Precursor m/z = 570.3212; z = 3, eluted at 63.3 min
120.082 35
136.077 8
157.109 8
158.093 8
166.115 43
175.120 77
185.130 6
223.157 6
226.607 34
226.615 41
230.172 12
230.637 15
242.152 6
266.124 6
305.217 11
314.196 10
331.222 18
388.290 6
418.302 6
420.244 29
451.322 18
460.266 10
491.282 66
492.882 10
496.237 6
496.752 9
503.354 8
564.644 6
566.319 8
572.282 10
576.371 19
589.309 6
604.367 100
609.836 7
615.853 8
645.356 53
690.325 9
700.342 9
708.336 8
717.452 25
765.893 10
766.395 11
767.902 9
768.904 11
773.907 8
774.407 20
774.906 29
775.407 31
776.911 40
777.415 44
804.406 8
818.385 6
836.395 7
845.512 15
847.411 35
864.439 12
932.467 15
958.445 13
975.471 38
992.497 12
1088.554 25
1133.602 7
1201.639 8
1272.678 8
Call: [+304.2071]-DALIQFQEERR, probability 0.99
PTMs: a TMTpro tag on the N-terminus
Chemical formula: C68[13C]7H122N20[15N]2O23
Theoretical neutral mass: 1707.9229 Da
Precursor mass error: +11.0 ppm
Bonds covered: 9 of 10
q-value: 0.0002
Protein: [F-actin]-monooxygenase MICAL1 (Mical1, Q8VDP3)
Organism: Mus musculus
Observed mass: 1707.942 Da
Peaks accounted for:
120.082 35 imm. F
136.077 8 ?
157.109 8 y1-H2O+
158.093 8 y1-NH3+
166.115 43 y2++
175.120 77 y1+
185.130 6 int(AL)
223.157 6 ?
226.607 34 ?
226.615 41 ?
230.172 12 ?
230.637 15 y3++
242.152 6 int(IQ)
266.124 6 ?
305.217 11 tag ion
314.196 10 y2-NH3+
331.222 18 y2+
388.290 6 ?
418.302 6 ?
420.244 29 b1+
451.322 18 ?
460.266 10 y3+
491.282 66 b2+
492.882 10 ?
496.237 6 ?
496.752 9 y7++
503.354 8 ?
564.644 6 precursor-NH3+++
566.319 8 ?
572.282 10 y4-NH3+
576.371 19 a3+
589.309 6 y4+
604.367 100 b3+
609.836 7 y9++
615.853 8 ?
645.356 53 y10++
690.325 9 ?
700.342 9 y5-NH3+
708.336 8 ?
717.452 25 b4+
765.893 10 ?
766.395 11 ?
767.902 9 ?
768.904 11 ?
773.907 8 ?
774.407 20 ?
774.906 29 ?
775.407 31 ?
776.911 40 ?
777.415 44 ?
804.406 8 ?
818.385 6 ?
836.395 7 ?
845.512 15 b5+
847.411 35 y6-NH3+
864.439 12 y6+
932.467 15 ?
958.445 13 ?
975.471 38 y7-NH3+
992.497 12 y7+
1088.554 25 y8-NH3+
1133.602 7 ?
1201.639 8 y9-NH3+
1272.678 8 y10-NH3+

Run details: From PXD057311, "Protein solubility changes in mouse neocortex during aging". The sample was sourced from Mus musculus. Recorded for this sample: run type: fraction series; material: neocortex; fraction: basic pH fraction 64. The digestion used trypsin. The measurements used Orbitrap Exploris 480 as the mass spectrometer and HCD for fragmentation.